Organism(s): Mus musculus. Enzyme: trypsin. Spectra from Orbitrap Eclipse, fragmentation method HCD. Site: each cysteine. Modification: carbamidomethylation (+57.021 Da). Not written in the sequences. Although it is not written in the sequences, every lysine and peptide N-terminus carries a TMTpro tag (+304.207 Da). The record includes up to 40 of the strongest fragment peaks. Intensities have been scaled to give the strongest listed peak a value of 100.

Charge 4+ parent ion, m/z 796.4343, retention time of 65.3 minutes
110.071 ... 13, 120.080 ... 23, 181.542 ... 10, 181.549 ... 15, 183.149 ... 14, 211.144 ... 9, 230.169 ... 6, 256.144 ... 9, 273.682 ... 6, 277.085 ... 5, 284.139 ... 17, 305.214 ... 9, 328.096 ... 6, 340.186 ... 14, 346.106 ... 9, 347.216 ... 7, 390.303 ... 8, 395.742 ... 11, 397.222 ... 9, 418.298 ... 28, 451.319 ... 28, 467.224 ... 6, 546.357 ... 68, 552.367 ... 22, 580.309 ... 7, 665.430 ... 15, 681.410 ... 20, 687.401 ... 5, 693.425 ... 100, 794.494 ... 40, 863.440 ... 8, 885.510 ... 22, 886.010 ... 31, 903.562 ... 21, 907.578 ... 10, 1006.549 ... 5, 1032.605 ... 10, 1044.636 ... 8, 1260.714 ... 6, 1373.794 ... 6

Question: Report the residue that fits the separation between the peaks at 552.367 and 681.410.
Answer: The two peaks differ by 129.043; this matches glutamate (E), residue mass 129.043.

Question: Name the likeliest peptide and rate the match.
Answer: IQFPIEM(+15.99)SM(+15.99)PWILTDHILETK
Estimated confidence: 99%
Other possibilities: none close

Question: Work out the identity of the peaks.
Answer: {"Imm-H": 110.071, "Imm-F": 120.080, "PI-CO internal": 183.149, "PI internal": 211.144, "PW-CO internal": 256.144, "EM(+15.99) internal": 277.085, "PW internal": 284.139, "whole tag": 305.214, "PIE internal": 340.186, "a1": 390.303, "PWI internal": 397.222, "b1": 418.298, "y1": 451.319, "LTDH internal": 467.224, "b2": 546.357, "y2": 552.367, "a3": 665.430, "y3": 681.410, "y9^2": 687.401, "b3": 693.425, "y4": 794.494, "y12^2": 885.510, "y12^2+i": 886.010, "b5": 903.562, "y5": 907.578, "b6": 1032.605, "y6": 1044.636, "y8": 1260.714, "y9": 1373.794}

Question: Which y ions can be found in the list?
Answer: y1, y2, y3, y4, y5, y6, y8, y9 and y12.

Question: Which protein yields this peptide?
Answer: Cytoplasmic FMR1-interacting protein 1 (Cyfip1, Q7TMB8), residues 636 to 656 (not unique: other genes encoding it, 1).

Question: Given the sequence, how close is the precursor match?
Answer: Expected m/z 796.4336; deviation +0.9 ppm.